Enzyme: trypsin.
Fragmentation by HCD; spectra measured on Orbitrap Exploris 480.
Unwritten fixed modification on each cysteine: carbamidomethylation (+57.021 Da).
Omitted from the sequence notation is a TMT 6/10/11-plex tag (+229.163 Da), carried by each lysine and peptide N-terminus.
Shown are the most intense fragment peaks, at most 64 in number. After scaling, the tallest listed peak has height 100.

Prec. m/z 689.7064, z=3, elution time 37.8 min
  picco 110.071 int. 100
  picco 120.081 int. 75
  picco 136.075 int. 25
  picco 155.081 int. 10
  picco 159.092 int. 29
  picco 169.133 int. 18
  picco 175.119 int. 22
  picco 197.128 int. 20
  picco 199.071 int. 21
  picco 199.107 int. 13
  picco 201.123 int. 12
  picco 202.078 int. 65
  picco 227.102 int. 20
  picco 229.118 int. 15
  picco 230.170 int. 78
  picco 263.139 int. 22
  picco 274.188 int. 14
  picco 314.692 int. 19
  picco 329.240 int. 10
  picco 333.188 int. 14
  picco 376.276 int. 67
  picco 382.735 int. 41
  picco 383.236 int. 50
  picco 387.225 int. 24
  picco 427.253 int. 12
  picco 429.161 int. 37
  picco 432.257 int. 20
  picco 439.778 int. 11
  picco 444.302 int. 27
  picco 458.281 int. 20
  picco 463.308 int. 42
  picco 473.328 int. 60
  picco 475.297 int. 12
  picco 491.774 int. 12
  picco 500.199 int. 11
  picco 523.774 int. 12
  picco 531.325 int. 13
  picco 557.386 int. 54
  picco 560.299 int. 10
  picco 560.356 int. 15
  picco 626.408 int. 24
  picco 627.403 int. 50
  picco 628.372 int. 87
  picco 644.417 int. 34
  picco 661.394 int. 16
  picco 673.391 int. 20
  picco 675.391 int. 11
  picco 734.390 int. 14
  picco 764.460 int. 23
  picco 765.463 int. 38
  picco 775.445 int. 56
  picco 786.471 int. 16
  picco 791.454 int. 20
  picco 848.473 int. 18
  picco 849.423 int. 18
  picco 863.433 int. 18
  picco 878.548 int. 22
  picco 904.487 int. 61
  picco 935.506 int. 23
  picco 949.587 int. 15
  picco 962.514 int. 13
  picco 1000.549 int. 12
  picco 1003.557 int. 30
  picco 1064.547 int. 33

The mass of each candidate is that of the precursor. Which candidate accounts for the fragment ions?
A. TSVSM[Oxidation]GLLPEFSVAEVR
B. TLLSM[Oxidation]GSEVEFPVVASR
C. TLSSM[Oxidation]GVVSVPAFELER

(B)

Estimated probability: 99%
Fragment assignments: 120.08: immonium F, 175.12: y1, 230.17: cleaved tag, 314.69: y6++, 333.19: y3, 432.26: y4, 444.30: b2, 531.33: y5, 557.39: b3, 626.41: b4-H2O, 628.37: y6, 644.42: b4, 775.45: y7, 791.45: b5, 848.47: b6, 904.49: y8, 935.51: b7, 1000.55: b8-CH4SO, 1003.56: y9, 1064.55: b8